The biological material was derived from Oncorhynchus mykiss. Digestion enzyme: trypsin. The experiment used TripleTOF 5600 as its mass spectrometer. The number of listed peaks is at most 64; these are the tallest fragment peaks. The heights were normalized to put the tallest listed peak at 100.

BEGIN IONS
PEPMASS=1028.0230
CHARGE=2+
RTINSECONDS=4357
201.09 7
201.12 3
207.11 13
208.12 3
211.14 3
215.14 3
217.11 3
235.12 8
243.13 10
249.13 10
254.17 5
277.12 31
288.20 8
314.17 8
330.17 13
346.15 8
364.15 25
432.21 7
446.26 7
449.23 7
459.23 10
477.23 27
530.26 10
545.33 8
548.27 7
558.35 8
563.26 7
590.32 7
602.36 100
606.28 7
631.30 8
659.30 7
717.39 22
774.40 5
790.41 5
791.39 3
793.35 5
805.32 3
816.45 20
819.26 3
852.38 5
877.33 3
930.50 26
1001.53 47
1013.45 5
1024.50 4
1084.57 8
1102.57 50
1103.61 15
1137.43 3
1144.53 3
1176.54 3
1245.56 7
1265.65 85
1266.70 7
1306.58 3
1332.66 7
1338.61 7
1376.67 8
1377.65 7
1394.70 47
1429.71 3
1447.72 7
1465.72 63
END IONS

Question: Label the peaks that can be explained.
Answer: {"288.20": "y2 +LR", "602.36": "y6", "717.39": "y7 +D", "816.45": "y8 +V", "930.50": "y9 +N", "1001.53": "y10 +A", "1102.57": "y11 +T", "1265.65": "y12 +Y", "1394.70": "y13 +E", "1465.72": "y14 +A", "201.12": "b2 +IS", "477.23": "b4 +FE", "590.32": "b5 +L", "790.41": "b7 +AE", "1084.57": "y11-H2O", "1376.67": "y13-H2O", "1377.65": "y13-NH3", "1447.72": "y14-H2O", "459.23": "b4-H2O", "201.09": "int AE", "243.13": "int EL", "277.12": "int FE", "364.15": "int SFE"}

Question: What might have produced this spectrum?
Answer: ISFELAEYTANVDGVGTLR
Confidence: confident
Could also be: nothing close

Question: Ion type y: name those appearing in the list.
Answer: y2, y6, y7, y8, y9, y10, y11, y12, y13 and y14.

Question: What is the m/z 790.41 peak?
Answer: The ion at m/z 790.41 is b7, corresponding to the first 7 residues (ISFELAE), charge 1+.

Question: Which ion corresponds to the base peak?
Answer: The peak at m/z 602.36 is y6: the last 6 residues (GVGTLR), charge 1+.

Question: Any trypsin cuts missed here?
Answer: No site was missed.